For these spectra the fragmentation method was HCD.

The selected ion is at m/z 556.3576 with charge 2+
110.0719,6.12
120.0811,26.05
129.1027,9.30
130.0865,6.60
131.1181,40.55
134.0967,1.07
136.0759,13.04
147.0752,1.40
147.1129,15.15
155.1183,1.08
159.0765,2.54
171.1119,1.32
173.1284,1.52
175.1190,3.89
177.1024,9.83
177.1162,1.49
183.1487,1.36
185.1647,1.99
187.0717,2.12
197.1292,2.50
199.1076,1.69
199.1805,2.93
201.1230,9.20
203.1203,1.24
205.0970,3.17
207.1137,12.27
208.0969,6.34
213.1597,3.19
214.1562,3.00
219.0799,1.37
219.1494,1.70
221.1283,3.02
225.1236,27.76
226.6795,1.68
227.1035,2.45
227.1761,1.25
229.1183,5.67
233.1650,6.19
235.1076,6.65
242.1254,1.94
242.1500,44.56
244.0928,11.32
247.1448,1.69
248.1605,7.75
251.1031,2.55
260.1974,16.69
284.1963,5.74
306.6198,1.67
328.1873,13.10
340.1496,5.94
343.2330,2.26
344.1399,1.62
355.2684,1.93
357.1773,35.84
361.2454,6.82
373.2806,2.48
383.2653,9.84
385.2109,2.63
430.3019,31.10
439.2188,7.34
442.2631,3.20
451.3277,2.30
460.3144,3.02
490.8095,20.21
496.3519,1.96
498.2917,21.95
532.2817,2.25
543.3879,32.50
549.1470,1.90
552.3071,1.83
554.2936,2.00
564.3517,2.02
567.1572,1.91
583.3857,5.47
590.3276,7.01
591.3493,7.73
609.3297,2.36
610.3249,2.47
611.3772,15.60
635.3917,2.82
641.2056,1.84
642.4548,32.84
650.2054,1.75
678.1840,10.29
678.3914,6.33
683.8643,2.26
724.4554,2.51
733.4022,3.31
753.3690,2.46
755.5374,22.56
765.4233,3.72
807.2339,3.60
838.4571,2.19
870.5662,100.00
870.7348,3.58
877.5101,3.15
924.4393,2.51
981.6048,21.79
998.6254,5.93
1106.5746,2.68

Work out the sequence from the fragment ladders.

For precursor m/z 556.3576 and charge 2+: neutral mass 1110.701 Da.

y-ion series, C-terminus onward, starting at 19.018 (water plus a proton):
y1 147.1129: +128.0951 = K
y2 260.1974: +113.0845 = L/I
y3 373.2806: +113.0832 = L/I
y4 430.3019: +57.0213 = G
y5 543.3879: +113.0860 = L/I
y6 642.4548: +99.0669 = V
y7 755.5374: +113.0826 = L/I
y8 870.5662: +115.0288 = D
y9 998.6254: +128.0592 = Q
MH+ exceeds the last y ion by 113.08, corresponding to L/I

Starting from a proton (1.007), the b series reads from the N-terminus:
b2 242.1500: +241.1427 = a gap consistent with L/I + Q
b3 357.1773: +115.0273 = D

Peptide matched to the spectrum: LQDIVIGIIK, computed mass 1110.701 Da. These steps cannot tell L from I.

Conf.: 0.99
Annotated peaks: y1 at 147.11 | y2 at 260.20 | y3 at 373.28 | y4 at 430.30 | y5 at 543.39 | y6 at 642.45 | y7 at 755.54 | y8 at 870.57 | y9 at 998.63 | b2 at 242.15 | b3 at 357.18 | y1-H2O at 129.10 | y1-NH3 at 130.09 | y3-H2O at 355.27 | y9-NH3 at 981.60 | y9-H2O^2 at 490.81 | b2-NH3 at 225.12 | b3-NH3 at 340.15 | b5-NH3 at 552.31 | a2 at 214.16 | internal IG at 171.11 | internal IV-CO at 185.16 | internal II-CO at 199.18 | internal DI-CO at 201.12 | internal IV at 213.16 | internal II at 227.18 | internal DI at 229.12 | internal QD at 244.09 | internal IGI at 284.20 | internal DIV at 328.19 | internal IVIG at 383.27